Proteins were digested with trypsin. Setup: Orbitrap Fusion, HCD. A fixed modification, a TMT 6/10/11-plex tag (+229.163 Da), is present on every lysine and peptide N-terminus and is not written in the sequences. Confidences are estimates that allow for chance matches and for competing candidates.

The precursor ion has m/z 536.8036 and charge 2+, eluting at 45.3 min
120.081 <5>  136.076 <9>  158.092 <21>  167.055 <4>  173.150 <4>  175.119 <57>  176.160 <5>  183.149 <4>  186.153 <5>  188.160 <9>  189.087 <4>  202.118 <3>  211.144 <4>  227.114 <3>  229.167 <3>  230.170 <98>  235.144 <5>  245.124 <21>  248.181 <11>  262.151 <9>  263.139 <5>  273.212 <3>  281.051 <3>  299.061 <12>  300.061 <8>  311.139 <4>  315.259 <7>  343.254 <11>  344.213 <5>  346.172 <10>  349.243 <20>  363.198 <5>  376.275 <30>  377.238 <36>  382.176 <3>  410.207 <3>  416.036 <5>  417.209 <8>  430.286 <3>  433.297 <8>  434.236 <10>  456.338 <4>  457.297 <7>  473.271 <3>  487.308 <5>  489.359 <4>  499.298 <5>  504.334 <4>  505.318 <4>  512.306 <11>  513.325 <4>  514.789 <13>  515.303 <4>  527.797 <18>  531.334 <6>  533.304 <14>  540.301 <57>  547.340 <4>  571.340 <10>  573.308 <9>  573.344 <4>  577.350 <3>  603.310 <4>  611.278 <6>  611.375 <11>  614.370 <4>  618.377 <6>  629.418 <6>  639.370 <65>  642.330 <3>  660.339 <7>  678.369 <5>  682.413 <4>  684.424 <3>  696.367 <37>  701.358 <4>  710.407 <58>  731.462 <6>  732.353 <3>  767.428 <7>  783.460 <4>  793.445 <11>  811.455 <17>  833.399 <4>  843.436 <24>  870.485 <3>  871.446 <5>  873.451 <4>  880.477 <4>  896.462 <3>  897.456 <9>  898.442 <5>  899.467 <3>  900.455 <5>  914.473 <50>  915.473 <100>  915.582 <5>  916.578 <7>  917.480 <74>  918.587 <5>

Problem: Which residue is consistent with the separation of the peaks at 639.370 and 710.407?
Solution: It works out to 71.037, which fits alanine (A) (residue mass 71.037).

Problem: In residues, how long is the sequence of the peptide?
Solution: 7 residues long.

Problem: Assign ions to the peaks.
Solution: 175.12 y1 +R, 262.15 y2 +S, 363.20 y3 +T, 434.24 y4 +A, 533.30 y5 +V, 696.37 y6 +Y, 377.24 b1 +F, 540.30 b2 +Y, 639.37 b3 +V, 710.41 b4 +A, 811.46 b5 +T, 158.09 y1-NH3, 245.12 y2-NH3, 346.17 y3-NH3, 417.21 y4-NH3, 793.45 b5-H2O, 880.48 b6-H2O, 349.24 a1, 512.31 a2, 611.38 a3, 682.41 a4, 783.46 a5, 527.80 parent-H2O++, 189.09 int. TS, 235.14 int. YV-CO, 263.14 int. YV, 120.08 F immonium, 136.08 Y immonium, 230.17 intact tag

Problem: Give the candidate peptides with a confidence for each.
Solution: FYVATSR
Conf.: secure

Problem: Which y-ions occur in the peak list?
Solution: y1, y2, y3, y4, y5 and y6.

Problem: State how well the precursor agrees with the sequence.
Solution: Theoretical m/z 536.8031; mass error +1.0 ppm.

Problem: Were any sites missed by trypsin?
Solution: No site was missed.